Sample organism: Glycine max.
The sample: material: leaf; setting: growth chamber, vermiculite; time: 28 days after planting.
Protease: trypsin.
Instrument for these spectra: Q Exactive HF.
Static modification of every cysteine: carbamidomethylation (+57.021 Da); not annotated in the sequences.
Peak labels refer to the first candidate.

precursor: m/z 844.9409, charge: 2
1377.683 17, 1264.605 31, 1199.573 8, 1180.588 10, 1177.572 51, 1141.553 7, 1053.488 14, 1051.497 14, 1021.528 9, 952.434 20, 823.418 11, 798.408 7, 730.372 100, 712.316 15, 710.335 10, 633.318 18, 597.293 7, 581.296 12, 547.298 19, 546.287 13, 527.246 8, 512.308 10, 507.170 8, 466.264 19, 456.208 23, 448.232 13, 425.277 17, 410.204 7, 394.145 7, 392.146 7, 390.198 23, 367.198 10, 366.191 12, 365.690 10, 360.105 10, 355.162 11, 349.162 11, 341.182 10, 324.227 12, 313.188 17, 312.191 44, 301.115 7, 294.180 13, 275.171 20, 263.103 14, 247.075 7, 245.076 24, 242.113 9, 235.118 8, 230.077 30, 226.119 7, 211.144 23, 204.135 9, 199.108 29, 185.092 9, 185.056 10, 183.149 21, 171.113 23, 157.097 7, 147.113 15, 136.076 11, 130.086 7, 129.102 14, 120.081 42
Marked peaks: y(1)+ +K at 147.11, y(3)+ +GY at 367.20, y(4)+ +V at 466.26, y(5)+ +D at 581.30, y(6)+ +E at 710.34, y(7)+ +L at 823.42, y(10)+ +PQE at 1177.57, y(11)+ +S at 1264.61, y(12)+ +L at 1377.68, b(2)+ +TP at 199.11, b(3)+ +I at 312.19, b(4)+ +L at 425.28, b(5)+ +S at 512.31, y(1)-H2O+ at 129.10, y(1)-NH3+ at 130.09, b(3)-H2O+ at 294.18, a(2)+ at 171.11, internal-PIL at 324.23, internal-PQE at 355.16, internal-PQELED at 712.32, imm. Y at 136.08
Best candidate: TPILSPQELEDVGYK
ID confidence: 99%
Mods: none; Monoisotopic mass: 1687.8669 Da; Explained intensity: 37%; Backbone bonds with an ion: 10 of 14